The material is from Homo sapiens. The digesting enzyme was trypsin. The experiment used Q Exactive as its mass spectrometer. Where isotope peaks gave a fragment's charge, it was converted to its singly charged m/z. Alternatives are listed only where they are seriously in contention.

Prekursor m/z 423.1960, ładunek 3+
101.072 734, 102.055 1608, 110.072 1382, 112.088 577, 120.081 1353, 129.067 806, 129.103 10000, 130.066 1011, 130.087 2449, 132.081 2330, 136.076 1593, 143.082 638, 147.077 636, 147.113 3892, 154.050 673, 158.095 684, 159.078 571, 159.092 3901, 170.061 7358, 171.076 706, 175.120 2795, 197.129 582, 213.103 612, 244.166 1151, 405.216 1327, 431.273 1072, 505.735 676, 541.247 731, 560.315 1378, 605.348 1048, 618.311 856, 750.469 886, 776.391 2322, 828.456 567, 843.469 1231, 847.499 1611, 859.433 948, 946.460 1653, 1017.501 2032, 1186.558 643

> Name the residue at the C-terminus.
K = lysine.

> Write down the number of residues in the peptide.
A total of 10 residues.

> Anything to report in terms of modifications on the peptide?
Yes; oxidation on M4.

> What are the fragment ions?
147.113 y1
431.273 y3
560.315 y4
776.391 y6
505.735 y8^2
541.247 y9^2
129.103 y1-H2O
130.087 y1-NH3
859.433 y7-CH4SO
946.460 y8-CH4SO
1017.501 y9-CH4SO
101.072 imm. Q
102.055 imm. E
112.088 imm. R-NH3
159.092 imm. W

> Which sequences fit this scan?
WASM(ox)SEEQRK, confident, 99%

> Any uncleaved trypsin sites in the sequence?
Yes: after R9 (1 in all).